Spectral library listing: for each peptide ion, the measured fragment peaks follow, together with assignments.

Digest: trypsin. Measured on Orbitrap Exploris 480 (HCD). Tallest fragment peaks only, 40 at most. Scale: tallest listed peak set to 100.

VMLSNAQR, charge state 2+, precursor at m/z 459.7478
819.4179 <24> "y7"
731.4167 <2>
688.3771 <100> "y6"
671.3552 <4> "y6-NH3"
670.3715 <3> "y6-H2O"
603.3499 <16>
575.2922 <52> "y5"
558.2717 <2> "y5-NH3"
504.2799 <24>
488.2608 <10> "y4"
486.2677 <4>
410.7260 <5>
396.1894 <2>
386.2070 <2> "int. LSNA"
375.2368 <12>
374.2166 <3> "y3"
368.1946 <2>
357.1977 <3>
351.1689 <5>
315.1306 <2>
303.1790 <2> "y2"
297.1210 <19>
286.1528 <2> "y2-NH3"
269.1252 <2>
262.1528 <7>
245.1310 <3> "int. ML"
231.1173 <23> "b2"
229.1194 <2>
217.1385 <6> "int. ML-CO"
203.1224 <56> "a2"
201.1245 <2> "int. LS"
186.0879 <5> "int. NA"
183.1145 <3> "int. LS-H2O"
175.1200 <7> "y1"
169.0617 <4>
155.1187 <34>
129.0668 <2>
104.0536 <5> "immonium M"
102.0555 <2>
101.0715 <7> "immonium Q"
ID confidence: confident

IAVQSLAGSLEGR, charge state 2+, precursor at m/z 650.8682
1116.6084 <17> "y11"
1071.5022 <45>
1070.5007 <38>
1017.5346 <52> "y10"
1000.5143 <17> "y10-NH3"
947.4962 <14>
927.4980 <23>
911.4299 <11>
889.4796 <100> "y9"
846.4517 <11>
812.4686 <18>
802.4482 <33> "y8"
762.3623 <13>
743.4244 <25>
739.3542 <11>
689.3643 <82> "y7"
618.3257 <57> "y6"
598.3340 <13>
536.2568 <21>
500.2682 <22> "y10-H2O++"
288.2063 <11>
284.1987 <17> "b3"
232.1418 <15> "y2"
230.1158 <24>
228.1354 <25> "int. VQ"
213.1609 <17>
213.0889 <11>
201.1254 <22> "int. SL"
185.1662 <21>
185.1299 <56> "b2"
175.1201 <20> "y1"
157.1346 <15> "a2"
147.1133 <14>
143.1191 <20>
136.0772 <27>
129.1031 <70>
120.0818 <25>
119.0825 <28>
110.0723 <15>
101.0717 <15> "immonium Q"
ID confidence: confident

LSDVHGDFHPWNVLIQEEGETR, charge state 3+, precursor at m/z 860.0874
1570.7968 <29> "y13"
1287.6605 <49> "y11"
1174.6025 <18>
1173.6200 <31> "y10"
1082.5275 <46> "y18++"
1074.5455 <100> "y9"
1013.9909 <39> "y17++"
1008.4564 <65> "b9"
981.4919 <32>
981.0027 <16>
980.4626 <30> "a9"
961.4638 <100> "y8"
871.4078 <17>
854.4179 <25>
848.3787 <91> "y7"
822.7239 <20>
809.3976 <39> "b14++"
785.9017 <37> "y13++"
753.3564 <79> "b13++ iso1"
752.8562 <73> "b13++"
738.8608 <25>
724.3257 <19> "b7"
720.3188 <42> "y6"
703.3194 <77> "b12++"
646.3000 <16> "b11++"
632.3038 <28>
594.2436 <18>
591.2779 <23> "y5"
552.2805 <34> "b5"
546.2518 <15>
524.2921 <17>
504.7265 <17>
497.2564 <18> "int. PWNV"
462.2327 <24> "y4"
398.1842 <23> "int. PWN"
316.1522 <38> "b3"
298.1429 <15> "b3-H2O"
276.1680 <24> "y2"
136.0768 <16>
110.0718 <34> "immonium H"
ID confidence: confident

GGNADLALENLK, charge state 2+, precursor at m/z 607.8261
986.5591 <29> "y9"
915.5197 <80> "y8"
824.3459 <8>
800.4941 <48> "y7"
687.4080 <100> "y6"
616.3706 <48> "y5"
599.3372 <6> "y5-NH3"
579.3139 <7> "y11++"
541.2993 <9>
528.2441 <7> "b6"
503.2848 <28> "y4"
485.2784 <7> "y4-H2O"
483.2259 <9>
428.2173 <7> "int. ALEN"
415.1601 <12> "b5"
398.1337 <20> "b5-NH3"
397.1488 <6> "b5-H2O"
380.1245 <14>
374.2431 <24> "y3"
357.2200 <6> "y3-NH3"
357.1759 <7>
352.1272 <19>
326.1492 <8>
300.1281 <17> "b4"
272.1363 <18> "a4"
261.1259 <6>
260.1999 <8> "y2"
255.1110 <8>
233.1305 <6>
229.0947 <57> "b3"
186.0892 <9> "int. NA"
172.0729 <7> "int. GN"
171.1143 <7>
158.0935 <9> "int. NA-CO"
147.1135 <14> "y1"
141.0673 <6>
136.0770 <8>
130.0871 <6> "y1-NH3"
129.1029 <16> "y1-H2O"
115.0507 <15> "b2"
ID confidence: confident